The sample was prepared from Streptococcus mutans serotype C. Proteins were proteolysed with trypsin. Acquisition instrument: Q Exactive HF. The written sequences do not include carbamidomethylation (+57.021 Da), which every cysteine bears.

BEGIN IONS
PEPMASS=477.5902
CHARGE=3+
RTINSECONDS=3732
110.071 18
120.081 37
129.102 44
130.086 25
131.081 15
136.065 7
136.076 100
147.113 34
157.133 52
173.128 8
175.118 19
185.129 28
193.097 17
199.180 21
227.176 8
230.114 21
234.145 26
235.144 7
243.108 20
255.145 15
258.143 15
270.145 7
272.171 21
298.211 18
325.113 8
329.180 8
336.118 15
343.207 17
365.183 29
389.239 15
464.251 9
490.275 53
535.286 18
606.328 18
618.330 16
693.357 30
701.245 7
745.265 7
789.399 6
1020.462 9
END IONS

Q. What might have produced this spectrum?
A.
#1 AIIIACGNGAFAPR 99%

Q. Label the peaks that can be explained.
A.
| m/z | ion |
|---|---|
| 175.118 | y1 |
| 272.171 | y2 |
| 343.207 | y3 |
| 490.275 | y4 |
| 618.330 | y6 |
| 789.399 | y8 |
| 1020.462 | y10 |
| 185.129 | b2 |
| 298.211 | b3 |
| 255.145 | y2-NH3 |
| 157.133 | a2 |
| 243.108 | internal-NGA |
| 120.081 | F immonium |
Further peaks fit a co-eluting peptide: YGDSTVLSAAVMSK/3 at m/z 476.91, with y1 147.113, y2 234.145, b3 336.118, y3 365.183, y4 464.251, y5 535.286, y6 606.328, y7 693.357